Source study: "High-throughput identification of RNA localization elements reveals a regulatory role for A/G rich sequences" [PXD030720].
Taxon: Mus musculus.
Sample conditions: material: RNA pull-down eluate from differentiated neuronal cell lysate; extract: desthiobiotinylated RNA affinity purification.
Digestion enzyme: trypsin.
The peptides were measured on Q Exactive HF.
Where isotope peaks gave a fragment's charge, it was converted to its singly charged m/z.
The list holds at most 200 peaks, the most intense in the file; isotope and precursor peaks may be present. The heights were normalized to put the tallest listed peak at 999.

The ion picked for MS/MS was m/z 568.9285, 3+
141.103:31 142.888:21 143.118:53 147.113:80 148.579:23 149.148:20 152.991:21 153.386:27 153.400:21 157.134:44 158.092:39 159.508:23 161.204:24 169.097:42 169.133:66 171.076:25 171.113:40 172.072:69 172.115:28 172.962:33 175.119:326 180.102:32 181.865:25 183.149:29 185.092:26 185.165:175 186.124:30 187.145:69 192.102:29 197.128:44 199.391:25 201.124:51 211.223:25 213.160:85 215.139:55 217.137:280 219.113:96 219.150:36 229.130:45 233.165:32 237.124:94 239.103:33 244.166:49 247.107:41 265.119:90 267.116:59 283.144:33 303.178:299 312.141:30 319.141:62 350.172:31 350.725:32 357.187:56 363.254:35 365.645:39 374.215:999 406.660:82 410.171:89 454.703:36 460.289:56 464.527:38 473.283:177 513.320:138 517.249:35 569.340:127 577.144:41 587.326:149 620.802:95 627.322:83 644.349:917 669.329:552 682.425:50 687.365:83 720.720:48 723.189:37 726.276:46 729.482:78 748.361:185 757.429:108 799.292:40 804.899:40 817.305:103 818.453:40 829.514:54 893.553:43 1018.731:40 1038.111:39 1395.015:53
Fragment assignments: 175.119 y1; 303.178 y3; 374.215 y4; 473.283 y5; 587.326 y6; 644.349 y7; 757.429 y8; 265.119 b2; 817.305 b6; 158.092 y1-NH3; 229.130 y2-NH3; 357.187 y4-NH3; 627.322 y7-NH3; 247.107 b2-H2O; 410.171 b3-H2O; 799.292 b6-H2O; 237.124 a2; 143.118 int. LG-CO; 171.113 int. LG; 172.072 int. GN
Rank 1: YTYMEEMLGNVAGAR (0.99)
Chemical formula: C73H113N19O24S2
Precursor error: -0.6 ppm
Share of listed intensity explained: 48%
Cleavages seen: 9 of 14
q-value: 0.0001